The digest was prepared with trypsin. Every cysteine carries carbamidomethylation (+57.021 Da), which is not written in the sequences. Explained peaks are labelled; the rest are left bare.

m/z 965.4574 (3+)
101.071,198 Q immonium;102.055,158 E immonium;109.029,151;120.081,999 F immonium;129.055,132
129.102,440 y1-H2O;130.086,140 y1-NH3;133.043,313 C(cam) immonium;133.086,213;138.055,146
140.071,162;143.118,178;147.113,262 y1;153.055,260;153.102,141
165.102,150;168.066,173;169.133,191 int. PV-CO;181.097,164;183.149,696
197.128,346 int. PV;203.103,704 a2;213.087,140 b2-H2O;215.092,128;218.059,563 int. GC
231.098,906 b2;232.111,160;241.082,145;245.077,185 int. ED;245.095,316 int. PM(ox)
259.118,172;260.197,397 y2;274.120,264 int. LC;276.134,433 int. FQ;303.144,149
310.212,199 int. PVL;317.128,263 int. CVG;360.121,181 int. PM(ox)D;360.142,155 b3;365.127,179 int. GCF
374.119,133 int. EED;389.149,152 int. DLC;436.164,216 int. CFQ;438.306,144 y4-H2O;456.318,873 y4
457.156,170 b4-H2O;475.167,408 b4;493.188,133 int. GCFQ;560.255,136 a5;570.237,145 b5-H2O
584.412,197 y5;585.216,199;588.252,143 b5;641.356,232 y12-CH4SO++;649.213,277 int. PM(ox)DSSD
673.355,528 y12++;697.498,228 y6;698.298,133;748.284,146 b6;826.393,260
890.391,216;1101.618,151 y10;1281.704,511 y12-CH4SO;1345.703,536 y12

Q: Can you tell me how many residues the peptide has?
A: 25 residues in total.

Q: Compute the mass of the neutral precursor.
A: 2893.350 Da, the result of (m/z minus 1.00728) times 3.

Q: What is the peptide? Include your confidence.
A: TEEDLCVGCFQPIPM(ox)DSSDLKPVLK, probability 0.99

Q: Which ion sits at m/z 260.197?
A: Identity of m/z 260.197: y2 - the last 2 residues (LK), charge 1+.

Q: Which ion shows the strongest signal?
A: Assignment for m/z 120.081: F immonium, i.e. the immonium ion of phenylalanine.

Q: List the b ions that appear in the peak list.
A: b2, b3, b4, b5 and b6.

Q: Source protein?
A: T-kininogen 1 (Map1, P01048), residues 136 to 160 (other genes whose proteins hold it: 4).